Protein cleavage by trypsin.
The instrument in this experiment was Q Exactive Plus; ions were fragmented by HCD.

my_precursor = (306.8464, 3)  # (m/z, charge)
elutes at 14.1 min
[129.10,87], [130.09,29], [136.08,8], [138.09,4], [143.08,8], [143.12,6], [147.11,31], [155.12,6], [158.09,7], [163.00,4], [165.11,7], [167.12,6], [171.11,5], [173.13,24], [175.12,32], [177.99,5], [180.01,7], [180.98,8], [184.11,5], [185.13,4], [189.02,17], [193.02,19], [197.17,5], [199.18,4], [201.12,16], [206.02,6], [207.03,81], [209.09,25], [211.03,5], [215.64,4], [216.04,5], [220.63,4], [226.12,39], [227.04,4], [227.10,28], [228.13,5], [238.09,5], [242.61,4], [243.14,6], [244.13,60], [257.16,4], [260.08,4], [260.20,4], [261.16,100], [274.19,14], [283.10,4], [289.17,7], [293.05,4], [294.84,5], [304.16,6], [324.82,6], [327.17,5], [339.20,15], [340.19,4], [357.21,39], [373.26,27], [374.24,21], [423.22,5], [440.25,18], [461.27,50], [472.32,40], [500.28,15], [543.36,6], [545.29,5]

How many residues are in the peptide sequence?
Its length is 8 residues.

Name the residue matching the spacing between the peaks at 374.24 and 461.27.
The separation is 87.03, consistent with serine (S) at residue mass 87.03.

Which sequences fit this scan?
KDITSINK
Match confidence: very strong, 99%

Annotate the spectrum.
129.10 -> y1-H2O, 130.09 -> y1-NH3, 147.11 -> y1, 173.13 -> int. SI-CO, 201.12 -> int. SI, 220.63 -> b4-H2O^2, 226.12 -> b2-H2O, 227.10 -> b2-NH3, 228.13 -> int. IN, 243.14 -> y2-H2O, 244.13 -> b2, 261.16 -> y2, 339.20 -> b3-H2O, 340.19 -> b3-NH3, 357.21 -> b3, 374.24 -> y3, 440.25 -> b4-H2O, 461.27 -> y4, 545.29 -> b5

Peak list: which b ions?
b2, b3 and b5.

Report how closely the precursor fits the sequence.
Theory gives m/z 306.8467; the error is then -0.9 ppm.

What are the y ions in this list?
y1, y2, y3 and y4.

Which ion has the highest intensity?
The ion observed at m/z 261.16 is y2. It represents the last 2 residues (NK), charge 1+.